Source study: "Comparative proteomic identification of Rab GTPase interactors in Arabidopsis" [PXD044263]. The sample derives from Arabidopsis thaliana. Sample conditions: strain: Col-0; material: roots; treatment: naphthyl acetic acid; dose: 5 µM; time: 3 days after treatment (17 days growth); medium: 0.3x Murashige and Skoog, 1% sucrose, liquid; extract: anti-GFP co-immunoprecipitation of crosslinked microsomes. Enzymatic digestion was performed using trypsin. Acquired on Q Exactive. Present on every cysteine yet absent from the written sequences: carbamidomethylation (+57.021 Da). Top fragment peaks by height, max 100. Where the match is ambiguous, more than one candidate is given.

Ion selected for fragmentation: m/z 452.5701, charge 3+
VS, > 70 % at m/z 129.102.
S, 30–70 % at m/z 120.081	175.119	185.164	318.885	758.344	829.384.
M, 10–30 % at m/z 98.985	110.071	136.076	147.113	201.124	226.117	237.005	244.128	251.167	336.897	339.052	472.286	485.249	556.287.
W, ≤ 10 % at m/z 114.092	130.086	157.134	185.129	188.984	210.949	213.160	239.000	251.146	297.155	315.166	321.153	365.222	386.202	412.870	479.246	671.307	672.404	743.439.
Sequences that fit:
  VLADKASDAFYR - 99%
Modified residues: none | Molecular formula: C61H94N16O19 | Theoretical neutral mass: 1354.6881 Da | Error: +0.3 ppm | Matched intensity: 49% | Cleavages seen: 8 of 11 | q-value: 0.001 | Taxon: Arabidopsis thaliana | Precursor neutral mass: 1354.688 Da | Residues whose order the peaks leave open: V1-L2, A3-D4, F10-Y11
Peak labels: imm(F) at 120.08, imm(Y) at 136.08, LA-28 internal at 157.13, y1 at 175.12, LA internal at 185.13, a2 at 185.16, b2 at 213.16, DK internal at 244.13, ADK internal at 315.17, y2-17 at 321.15, ADKA internal at 386.20, y8(2+) at 479.25, y3 at 485.25, y4 at 556.29, y5 at 671.31, y6 at 758.34, y7 at 829.38